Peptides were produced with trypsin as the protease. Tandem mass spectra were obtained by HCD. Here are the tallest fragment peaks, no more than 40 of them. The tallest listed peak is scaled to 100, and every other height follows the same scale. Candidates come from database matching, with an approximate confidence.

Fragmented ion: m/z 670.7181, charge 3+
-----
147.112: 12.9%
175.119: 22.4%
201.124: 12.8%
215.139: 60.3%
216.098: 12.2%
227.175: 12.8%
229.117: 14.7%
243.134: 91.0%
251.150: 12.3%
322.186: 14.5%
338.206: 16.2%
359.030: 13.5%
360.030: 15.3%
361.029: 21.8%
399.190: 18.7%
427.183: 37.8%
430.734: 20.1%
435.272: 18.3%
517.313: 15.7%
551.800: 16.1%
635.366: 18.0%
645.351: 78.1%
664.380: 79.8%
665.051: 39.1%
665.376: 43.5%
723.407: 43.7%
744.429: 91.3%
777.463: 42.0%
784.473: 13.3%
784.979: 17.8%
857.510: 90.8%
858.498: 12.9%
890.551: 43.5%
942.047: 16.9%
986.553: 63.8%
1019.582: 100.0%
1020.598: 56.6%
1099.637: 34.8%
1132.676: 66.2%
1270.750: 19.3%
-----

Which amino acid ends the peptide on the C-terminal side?
R, arginine.

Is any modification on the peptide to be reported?
Modifications to report: none.

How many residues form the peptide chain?
A total of 17 residues.

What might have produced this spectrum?
QSDILLAHLELLFQTIR, near certain, 99%

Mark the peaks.
175.119 y1 | 201.124 int. DI-CO | 215.139 int. TI | 216.098 b2 | 227.175 int. IL | 229.117 int. DI | 243.134 int. LE | 251.150 int. HL | 322.186 int. LAH | 427.183 b4-NH3 | 430.734 b8-H2O^2 | 435.272 int. LLAH | 517.313 y4 | 551.800 b10-H2O^2 | 635.366 y10^2 | 664.380 y5 | 665.051 p-NH3^3 | 665.376 b12-NH3^2 | 723.407 b7-H2O | 777.463 y6 | 890.551 y7 | 1019.582 y8 | 1132.676 y9

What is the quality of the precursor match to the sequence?
Theory gives m/z 670.7176; the error is then +0.8 ppm.

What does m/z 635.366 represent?
That's y10^2 at m/z 635.366, in other words the last 10 residues (HLELLFQTIR), charge 2+.